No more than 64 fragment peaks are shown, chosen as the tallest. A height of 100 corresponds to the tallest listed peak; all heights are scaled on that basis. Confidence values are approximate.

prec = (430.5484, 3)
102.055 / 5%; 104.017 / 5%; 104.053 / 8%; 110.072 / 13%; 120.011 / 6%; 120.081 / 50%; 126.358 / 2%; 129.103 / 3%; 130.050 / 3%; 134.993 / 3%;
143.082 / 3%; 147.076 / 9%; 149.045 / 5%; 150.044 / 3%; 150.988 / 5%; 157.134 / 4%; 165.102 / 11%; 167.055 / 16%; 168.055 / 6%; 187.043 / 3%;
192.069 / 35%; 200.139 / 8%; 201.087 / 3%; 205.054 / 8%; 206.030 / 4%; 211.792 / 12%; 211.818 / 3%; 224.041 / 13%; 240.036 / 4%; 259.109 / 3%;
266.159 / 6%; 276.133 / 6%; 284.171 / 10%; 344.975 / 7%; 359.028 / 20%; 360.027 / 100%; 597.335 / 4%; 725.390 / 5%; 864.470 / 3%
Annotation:
y2 +HK: 284.171
y5 +EAI: 597.335
y7 +GA: 725.390
b2 +FQ: 276.133
y1-H2O: 129.103
y2-H2O: 266.159
b2-NH3: 259.109
E immonium: 102.055
M immonium: 104.053
H immonium: 110.072
F immonium: 120.081
Call: FQASMGAEAIHK [90%]
Modified residues: none | Chemical formula: C56H88N16O17S | Calculated mass: 1288.6234 Da | Error: -0.0 ppm | Share of listed intensity explained: 27% | Cleavages seen: 4 of 11 | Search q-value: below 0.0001 | Stretches of unproven order: F1-Q2, A3-M5, G6-A7, E8-I10, H11-K12

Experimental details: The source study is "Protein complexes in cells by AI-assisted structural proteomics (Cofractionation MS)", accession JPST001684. The origin of the sample is Bacillus subtilis subsp. subtilis str. 168. Experimental condition: strain: 168. Proteolytic enzyme: trypsin. Acquisition was done on Q Exactive.